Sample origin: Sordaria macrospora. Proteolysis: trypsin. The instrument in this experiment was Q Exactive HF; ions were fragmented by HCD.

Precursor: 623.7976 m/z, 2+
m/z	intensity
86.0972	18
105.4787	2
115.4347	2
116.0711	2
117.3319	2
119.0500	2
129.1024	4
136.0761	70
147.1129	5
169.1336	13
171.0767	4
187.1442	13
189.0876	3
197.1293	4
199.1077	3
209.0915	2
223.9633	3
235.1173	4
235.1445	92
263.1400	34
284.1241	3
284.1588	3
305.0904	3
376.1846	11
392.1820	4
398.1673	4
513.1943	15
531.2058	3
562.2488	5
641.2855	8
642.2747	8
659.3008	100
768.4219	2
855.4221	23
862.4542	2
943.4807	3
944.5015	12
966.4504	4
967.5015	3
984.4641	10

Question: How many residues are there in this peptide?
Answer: 11 residues in total.

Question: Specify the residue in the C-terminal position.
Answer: Lysine, K.

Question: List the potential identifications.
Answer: YVEPVPGENDK
Chance of being right: 90%

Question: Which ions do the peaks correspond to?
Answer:
y1-H2O: 129.1024
Imm-Y: 136.0761
y1: 147.1129
internal-PV-CO: 169.1336
internal-PV: 197.1293
a2: 235.1445
b2: 263.1400
internal-PGE: 284.1241
y3: 376.1846
b3: 392.1820
internal-PGEN: 398.1673
internal-PGEND: 513.1943
y5: 562.2488
y6-H2O: 641.2855
y6-NH3: 642.2747
y6: 659.3008
y8: 855.4221
y9-H2O: 966.4504
y9: 984.4641

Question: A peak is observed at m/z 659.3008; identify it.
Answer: What appears at m/z 659.3008 is y6, namely the last 6 residues (PGENDK), charge 1+.

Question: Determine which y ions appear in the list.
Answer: y1, y3, y5, y6, y8 and y9.

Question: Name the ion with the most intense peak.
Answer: m/z 659.3008: y6, the last 6 residues (PGENDK), charge 1+.